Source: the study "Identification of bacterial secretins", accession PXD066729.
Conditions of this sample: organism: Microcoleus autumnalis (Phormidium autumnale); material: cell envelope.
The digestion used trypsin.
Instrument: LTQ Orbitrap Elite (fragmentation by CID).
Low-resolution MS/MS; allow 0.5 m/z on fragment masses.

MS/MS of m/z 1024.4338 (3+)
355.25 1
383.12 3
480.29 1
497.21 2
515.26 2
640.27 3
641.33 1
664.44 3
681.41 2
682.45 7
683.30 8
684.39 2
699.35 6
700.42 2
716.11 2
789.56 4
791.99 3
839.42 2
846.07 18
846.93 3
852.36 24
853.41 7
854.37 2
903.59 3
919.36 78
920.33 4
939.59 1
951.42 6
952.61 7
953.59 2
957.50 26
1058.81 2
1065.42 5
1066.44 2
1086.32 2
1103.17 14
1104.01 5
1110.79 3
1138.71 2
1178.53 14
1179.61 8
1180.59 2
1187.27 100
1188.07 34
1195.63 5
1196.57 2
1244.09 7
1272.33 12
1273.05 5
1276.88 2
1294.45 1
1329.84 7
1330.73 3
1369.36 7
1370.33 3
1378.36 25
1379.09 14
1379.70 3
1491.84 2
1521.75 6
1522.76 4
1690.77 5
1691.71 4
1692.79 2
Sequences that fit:
- TTNPN[Deamidated]GIPAPC[Carbamidomethyl]AADPYHDPNDPDFC[Carbamidomethyl]EGK	0.60
- TTNPNGIPAPC[Carbamidomethyl]AADPYHDPN[Deamidated]DPDFC[Carbamidomethyl]EGK	0.15
Observed mass: 3070.280 Da
What each peak is (top candidate): 640.27 (y5); 641.33 (y5 M+1); 699.35 (b7); 700.42 (b7 M+1); 846.07 (y14^2+); 852.36 (y7); 853.41 (y7 M+1); 903.59 (y15^2+); 919.36 (y25^3+); 957.50 (y26^3+); 1103.17 (y19^2+); 1110.79 (b21^2+); 1138.71 (y20^2+); 1178.53 (y10); 1179.61 (y10 M+1); 1187.27 (y21^2+); 1195.63 (b12); 1196.57 (b12 M+1); 1272.33 (y23^2+); 1329.84 (y24^2+); 1378.36 (y25^2+); 1690.77 (y14); 1691.71 (y14 M+1)